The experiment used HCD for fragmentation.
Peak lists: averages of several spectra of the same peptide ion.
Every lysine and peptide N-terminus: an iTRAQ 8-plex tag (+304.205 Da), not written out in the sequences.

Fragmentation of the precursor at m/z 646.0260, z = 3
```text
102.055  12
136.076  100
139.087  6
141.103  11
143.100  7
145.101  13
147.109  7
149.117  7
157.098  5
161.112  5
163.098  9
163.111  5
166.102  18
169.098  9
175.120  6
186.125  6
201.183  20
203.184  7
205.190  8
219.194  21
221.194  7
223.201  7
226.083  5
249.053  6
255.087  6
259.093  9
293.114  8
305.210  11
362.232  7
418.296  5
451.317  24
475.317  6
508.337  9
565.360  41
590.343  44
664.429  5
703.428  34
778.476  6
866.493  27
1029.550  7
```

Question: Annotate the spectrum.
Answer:
- imm(E), 102.055
- imm(Y), 136.076
- VG internal, 157.098
- YE internal, 293.114
- whole tag, 305.210
- b1, 362.232
- y1, 451.317
- b2, 475.317
- y2, 508.337
- y3, 565.360
- b3, 590.343
- y4, 664.429
- b4, 703.428
- y5, 778.476
- b5, 866.493
- b6, 1029.550

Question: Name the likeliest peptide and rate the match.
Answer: GIDIYYENVGGK, confident

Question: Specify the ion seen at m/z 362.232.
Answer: m/z 362.232 is due to b1, that is, the first residue (G), charge 1+.